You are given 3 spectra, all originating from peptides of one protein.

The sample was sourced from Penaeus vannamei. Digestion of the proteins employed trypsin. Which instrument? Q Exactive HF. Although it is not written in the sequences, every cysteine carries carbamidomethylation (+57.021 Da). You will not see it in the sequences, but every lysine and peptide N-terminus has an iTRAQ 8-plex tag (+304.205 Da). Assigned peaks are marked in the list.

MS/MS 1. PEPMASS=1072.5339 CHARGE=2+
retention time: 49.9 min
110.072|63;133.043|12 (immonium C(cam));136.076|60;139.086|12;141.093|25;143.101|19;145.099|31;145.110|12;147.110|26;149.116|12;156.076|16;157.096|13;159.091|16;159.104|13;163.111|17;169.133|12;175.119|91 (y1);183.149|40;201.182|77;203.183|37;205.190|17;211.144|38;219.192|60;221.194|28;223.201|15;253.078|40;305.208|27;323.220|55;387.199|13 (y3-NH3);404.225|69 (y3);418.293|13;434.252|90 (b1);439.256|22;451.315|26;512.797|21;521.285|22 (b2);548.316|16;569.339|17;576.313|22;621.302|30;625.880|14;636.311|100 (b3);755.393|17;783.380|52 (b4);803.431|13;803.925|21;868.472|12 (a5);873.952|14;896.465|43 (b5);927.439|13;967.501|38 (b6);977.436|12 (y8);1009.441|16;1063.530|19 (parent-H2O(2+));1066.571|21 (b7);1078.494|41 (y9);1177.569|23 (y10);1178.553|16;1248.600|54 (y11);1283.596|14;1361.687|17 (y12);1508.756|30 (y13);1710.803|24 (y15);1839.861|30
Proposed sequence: ESDFIAVTCALNDQTR
Probability: 0.99
Other candidates: -

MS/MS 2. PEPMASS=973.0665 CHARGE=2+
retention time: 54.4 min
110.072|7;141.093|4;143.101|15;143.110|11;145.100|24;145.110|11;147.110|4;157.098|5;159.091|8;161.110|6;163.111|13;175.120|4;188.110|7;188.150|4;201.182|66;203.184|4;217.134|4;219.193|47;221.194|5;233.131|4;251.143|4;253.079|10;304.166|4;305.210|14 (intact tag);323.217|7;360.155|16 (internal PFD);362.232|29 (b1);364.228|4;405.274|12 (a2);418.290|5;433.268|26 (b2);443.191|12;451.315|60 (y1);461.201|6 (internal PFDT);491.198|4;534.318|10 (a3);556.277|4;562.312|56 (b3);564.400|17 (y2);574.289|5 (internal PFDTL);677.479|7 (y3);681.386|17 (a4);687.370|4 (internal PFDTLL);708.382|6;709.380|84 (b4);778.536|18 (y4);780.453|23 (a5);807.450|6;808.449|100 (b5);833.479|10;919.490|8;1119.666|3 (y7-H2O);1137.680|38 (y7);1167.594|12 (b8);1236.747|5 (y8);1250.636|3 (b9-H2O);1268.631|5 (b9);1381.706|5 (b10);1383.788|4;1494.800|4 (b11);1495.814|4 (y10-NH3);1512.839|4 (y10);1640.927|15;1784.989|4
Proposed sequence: GAEFVPFDTLLK
Probability: 0.99
Other candidates: -

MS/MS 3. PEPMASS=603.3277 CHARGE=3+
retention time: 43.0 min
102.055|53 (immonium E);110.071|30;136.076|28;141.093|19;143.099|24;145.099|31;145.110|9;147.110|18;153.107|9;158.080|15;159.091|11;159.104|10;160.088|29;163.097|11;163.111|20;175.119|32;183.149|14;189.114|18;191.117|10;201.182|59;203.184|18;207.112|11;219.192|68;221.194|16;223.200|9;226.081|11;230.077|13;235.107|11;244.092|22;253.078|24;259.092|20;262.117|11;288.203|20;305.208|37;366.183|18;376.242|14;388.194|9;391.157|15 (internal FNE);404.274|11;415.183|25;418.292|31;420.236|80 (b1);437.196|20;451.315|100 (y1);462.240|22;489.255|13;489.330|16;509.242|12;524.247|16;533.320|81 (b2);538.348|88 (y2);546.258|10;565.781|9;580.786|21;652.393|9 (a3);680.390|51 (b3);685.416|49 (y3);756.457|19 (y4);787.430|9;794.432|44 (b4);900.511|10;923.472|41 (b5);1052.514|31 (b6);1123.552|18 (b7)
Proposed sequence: DIFNEEAFSK
Probability: 0.99
Other candidates: -

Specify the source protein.
Glyoxylate reductase/hydroxypyruvate reductase (C7M84_005443, A0A423THN1).

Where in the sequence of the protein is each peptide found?
GAEFVPFDTLLK (246-257), ESDFIAVTCALNDQTR (258-273), DIFNEEAFSK (274-283).

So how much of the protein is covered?
Coverage 10% (38/377 residues).